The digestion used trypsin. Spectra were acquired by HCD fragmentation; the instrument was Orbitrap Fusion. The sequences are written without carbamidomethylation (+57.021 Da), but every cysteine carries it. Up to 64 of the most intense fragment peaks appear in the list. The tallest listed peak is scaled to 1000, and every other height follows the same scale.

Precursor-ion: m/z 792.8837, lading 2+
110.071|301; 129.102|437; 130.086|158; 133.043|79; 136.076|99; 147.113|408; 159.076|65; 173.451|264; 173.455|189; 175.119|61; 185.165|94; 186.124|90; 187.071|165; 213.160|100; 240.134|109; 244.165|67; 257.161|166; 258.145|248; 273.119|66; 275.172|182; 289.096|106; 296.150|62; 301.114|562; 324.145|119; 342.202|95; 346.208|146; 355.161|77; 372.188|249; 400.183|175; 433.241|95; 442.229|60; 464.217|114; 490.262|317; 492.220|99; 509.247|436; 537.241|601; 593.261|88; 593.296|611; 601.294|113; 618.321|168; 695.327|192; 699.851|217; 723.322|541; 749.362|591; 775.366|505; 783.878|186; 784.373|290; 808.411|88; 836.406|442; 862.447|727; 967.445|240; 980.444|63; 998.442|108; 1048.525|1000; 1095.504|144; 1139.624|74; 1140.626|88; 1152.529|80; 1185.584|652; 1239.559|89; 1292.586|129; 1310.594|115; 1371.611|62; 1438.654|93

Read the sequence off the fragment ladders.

At charge 2+, a precursor m/z of 792.8837 gives a neutral mass of 1583.753 Da.

y series, C-terminal residue first, counted from water plus a proton (19.018):
y1 147.113: +128.095 = K
y2 275.172: +128.059 = Q
y3 346.208: +71.036 = A
y4 433.241: +87.033 = S
y5 490.262: +57.021 = G
y6 618.321: +128.059 = Q
y7 749.362: +131.041 = M
y8 862.447: +113.085 = L/I
y9 1048.525: +186.078 = W
y10 1185.584: +137.059 = H
Gap between the last y ion and the whole peptide (MH+): 399.18 = an unread stretch

We read the b series from the N-terminus, starting from a proton (1.007):
b? 187.071: +186.064 = a gap that may be W, or A + D, or E + G (this step gives no order)
b? 301.114: +114.043 = N
b? 400.183: +99.069 = V
b? 537.241: +137.058 = H
b? 723.322: +186.081 = W
b? 836.406: +113.084 = L/I
b? 967.445: +131.039 = M
b? 1095.504: +128.059 = Q
b? 1152.529: +57.025 = G
b? 1239.559: +87.030 = S
b? 1310.594: +71.035 = A
b? 1438.654: +128.060 = Q
Taking water and the last b ion from MH+ leaves 128.10 = K

Together the steps give <gap 186.064>NVHWLMQGSAQK, with each open stretch written as its mass. Read L as L or I.

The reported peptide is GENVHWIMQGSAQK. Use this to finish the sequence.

GE accounts for the 186.064 gap (calc. 186.064).
Whole peptide: calculated 1583.751 Da, measured 1583.753.

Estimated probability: 0.99
Peak assignments:
* 110.071 = H immonium
* 129.102 = y1-18
* 130.086 = y1-17
* 147.113 = y1
* 159.076 = a2
* 187.071 = b2
* 257.161 = y2-18
* 258.145 = y2-17
* 273.119 = a3
* 275.172 = y2
* 296.150 = internal HW-28
* 301.114 = b3
* 324.145 = internal HW
* 346.208 = y3
* 372.188 = a4
* 400.183 = b4
* 433.241 = y4
* 490.262 = y5
* 509.247 = a5
* 537.241 = b5
* 593.296 = y10^2
* 601.294 = y6-17
* 618.321 = y6
* 695.327 = a6
* 699.851 = y12^2
* 723.322 = b6
* 749.362 = y7
* 783.878 = p-18^2
* 784.373 = p-17^2
* 808.411 = a7
* 836.406 = b7
* 862.447 = y8
* 967.445 = b8
* 1048.525 = y9
* 1095.504 = b9
* 1152.529 = b10
* 1185.584 = y10
* 1239.559 = b11
* 1292.586 = b12-18
* 1310.594 = b12
* 1438.654 = b13